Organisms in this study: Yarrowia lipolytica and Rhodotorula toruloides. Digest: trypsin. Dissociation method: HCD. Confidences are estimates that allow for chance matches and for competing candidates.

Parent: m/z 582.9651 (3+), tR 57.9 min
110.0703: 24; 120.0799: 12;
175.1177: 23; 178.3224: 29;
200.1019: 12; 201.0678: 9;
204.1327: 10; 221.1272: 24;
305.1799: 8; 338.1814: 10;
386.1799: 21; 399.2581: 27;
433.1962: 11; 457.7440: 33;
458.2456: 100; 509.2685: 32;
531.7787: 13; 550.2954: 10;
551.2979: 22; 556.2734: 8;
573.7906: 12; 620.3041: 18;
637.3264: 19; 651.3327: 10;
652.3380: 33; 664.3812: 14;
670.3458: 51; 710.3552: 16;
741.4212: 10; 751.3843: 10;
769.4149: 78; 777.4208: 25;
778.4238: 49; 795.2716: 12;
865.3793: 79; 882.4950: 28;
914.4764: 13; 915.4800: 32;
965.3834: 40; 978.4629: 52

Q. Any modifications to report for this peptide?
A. Yes. To be listed: N-ethylmaleimide on C9.

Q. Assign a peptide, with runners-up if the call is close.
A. LRPDSTVIC(+125.05)QGFTGK (confidence 99%)

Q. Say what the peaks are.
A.
120.0799 → Imm-F
175.1177 → b(3)-H2O++
204.1327 → y(2)
305.1799 → y(3)
433.1962 → y(7)++
509.2685 → y(5)
620.3041 → y(6)-NH3
637.3264 → y(6)
652.3380 → b(6)-H2O
670.3458 → b(6)
741.4212 → a(7)
769.4149 → b(7)
865.3793 → y(7)
882.4950 → b(8)
978.4629 → y(8)

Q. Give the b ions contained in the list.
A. b6, b7 and b8.